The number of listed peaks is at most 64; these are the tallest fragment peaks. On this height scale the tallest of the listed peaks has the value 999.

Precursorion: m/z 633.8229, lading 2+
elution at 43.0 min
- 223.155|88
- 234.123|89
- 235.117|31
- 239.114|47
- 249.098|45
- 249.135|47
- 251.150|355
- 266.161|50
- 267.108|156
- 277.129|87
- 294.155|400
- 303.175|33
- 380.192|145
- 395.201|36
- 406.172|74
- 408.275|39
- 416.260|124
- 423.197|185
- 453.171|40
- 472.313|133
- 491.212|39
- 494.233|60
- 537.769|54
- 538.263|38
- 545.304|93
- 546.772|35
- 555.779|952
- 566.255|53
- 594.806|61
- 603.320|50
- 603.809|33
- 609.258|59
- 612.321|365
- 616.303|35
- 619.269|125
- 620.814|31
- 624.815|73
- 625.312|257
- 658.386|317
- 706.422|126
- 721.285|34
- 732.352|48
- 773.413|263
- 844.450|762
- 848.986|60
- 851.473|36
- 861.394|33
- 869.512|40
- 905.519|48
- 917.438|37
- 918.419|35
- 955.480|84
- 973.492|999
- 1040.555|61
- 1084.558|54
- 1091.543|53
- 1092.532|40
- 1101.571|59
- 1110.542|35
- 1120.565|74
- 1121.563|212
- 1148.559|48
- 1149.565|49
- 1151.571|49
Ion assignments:
303.175,y(2)+
416.260,y(3)+
545.304,y(4)+
658.386,y(5)+
773.413,y(6)+
844.450,y(7)+
973.492,y(8)+
1110.542,y(9)+
555.779,y(9)++
294.155,b(2)+
423.197,b(3)+
494.233,b(4)+
609.258,b(5)+
1092.532,b(9)+
546.772,b(9)++
955.480,y(8)-H2O+
266.161,a(2)+
395.201,a(3)+
624.815,precursor-H2O++
625.312,precursor-NH3++
239.114,int HE-CO
249.098,int HE-H2O
267.108,int HE
453.171,int HEAD
Candidate sequences:
  [+43.0058]-LHEADLELQR [99%]
Theoretical neutral mass: 1265.6364 Da; Cleavages seen: 9 of 9; Neutral mass: 1265.631 Da

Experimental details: The sample comes from Homo sapiens. Recorded for this sample: strain: BT-474; material: cultured breast cancer cells; extract: full proteome, hydrophilic strong anion exchange fractionation; fraction: 16. Digested with trypsin. The data were collected using HCD fragmentation.